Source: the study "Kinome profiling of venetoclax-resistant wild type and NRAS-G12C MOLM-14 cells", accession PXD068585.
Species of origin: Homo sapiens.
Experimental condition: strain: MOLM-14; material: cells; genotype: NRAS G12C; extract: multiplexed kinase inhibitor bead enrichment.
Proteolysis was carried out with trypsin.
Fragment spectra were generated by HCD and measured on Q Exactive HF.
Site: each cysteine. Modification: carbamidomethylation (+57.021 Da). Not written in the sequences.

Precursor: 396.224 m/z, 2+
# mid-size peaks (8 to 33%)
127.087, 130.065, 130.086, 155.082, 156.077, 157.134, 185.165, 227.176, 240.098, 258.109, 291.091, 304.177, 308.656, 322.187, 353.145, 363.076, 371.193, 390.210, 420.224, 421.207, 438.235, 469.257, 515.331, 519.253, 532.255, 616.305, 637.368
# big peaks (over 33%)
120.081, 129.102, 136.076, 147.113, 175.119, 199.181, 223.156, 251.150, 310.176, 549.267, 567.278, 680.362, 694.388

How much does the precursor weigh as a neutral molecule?
790.433 Da [(m/z − 1.00728) × 2].

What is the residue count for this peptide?
7 residues in total.

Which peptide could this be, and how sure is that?
PGSYVLR
Certainty: 0.90

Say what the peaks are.
y6 = 694.388; y5-H2O(2+) = 310.176; y1 = 175.119; Imm-Y = 136.076; b2 = 155.082; y5 = 637.368; a2 = 127.087

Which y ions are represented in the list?
y1, y5 and y6.

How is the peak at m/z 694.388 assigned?
m/z 694.388 is labelled y6, which refers to the last 6 residues (GSYVLR), charge 1+.